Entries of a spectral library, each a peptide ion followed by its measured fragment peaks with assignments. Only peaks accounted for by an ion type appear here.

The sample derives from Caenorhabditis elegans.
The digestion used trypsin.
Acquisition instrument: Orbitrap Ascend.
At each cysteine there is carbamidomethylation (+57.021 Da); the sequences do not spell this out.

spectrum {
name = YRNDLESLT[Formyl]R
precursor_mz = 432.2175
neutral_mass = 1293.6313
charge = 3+
# m/e	rel_int	Annotation
102.0549	128	Imm-E
136.0757	159	Imm-Y
173.1283	73	int(SL-CO)
175.1188	113	y1
201.1231	45	int(SL)
229.1180	27	int(DL)
252.6424	29	y4++
275.1244	191	b4++
303.1445	44	b2-NH3
304.1620	93	y2
320.1720	38	b2
386.1783	50	int(RND)
417.2449	119	y3
434.2134	62	b3
504.2777	682	y4
532.2147	33	b4-NH3
549.2415	999	b4
615.3089	191	y5-H2O
633.3198	449	y5
662.3250	320	b5
791.3652	67	b6
}
Assignment confidence: 85%